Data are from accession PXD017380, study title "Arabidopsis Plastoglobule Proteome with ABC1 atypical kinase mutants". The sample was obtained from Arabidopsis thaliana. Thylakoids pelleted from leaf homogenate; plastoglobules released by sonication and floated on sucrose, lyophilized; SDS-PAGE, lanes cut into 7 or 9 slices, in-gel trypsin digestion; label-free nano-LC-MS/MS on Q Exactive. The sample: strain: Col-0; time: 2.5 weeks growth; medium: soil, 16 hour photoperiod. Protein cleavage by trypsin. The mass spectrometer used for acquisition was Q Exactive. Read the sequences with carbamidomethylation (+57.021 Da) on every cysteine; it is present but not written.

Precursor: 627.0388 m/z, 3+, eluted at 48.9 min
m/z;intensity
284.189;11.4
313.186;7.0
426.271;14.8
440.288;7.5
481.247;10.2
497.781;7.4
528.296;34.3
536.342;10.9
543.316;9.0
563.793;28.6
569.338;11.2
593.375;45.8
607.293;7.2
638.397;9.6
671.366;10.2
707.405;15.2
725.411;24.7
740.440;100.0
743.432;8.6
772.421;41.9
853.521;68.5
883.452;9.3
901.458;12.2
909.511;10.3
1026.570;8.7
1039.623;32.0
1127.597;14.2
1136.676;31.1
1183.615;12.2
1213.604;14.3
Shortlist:
  ITNLTLSPSVIFGYLLK - 0.90
PTMs: none
Molecular formula: C90H147N19O24
Calculated mass: 1878.0866 Da
Precursor mass error: +4.2 ppm
Protein: Photosystem II CP43 reaction center protein (psbC, P56778)
Position in protein: 199-215
Protein's organism: Arabidopsis thaliana
Observed mass: 1878.095 Da
Order not shown by the fragments: I1-T5, L6-S7, S9-V10, Y14-K17
Fragment matches: y_6+ = 740.44, y_7+ = 853.52, y_5+ = 593.38, y_9+ = 1039.62, y_10+ = 1136.68, y_4+ = 536.34, b_9-H2O+ = 909.51, IFGY internal = 481.25, b_6-H2O+ = 638.40, b_5+ = 543.32, b_7+ = 743.43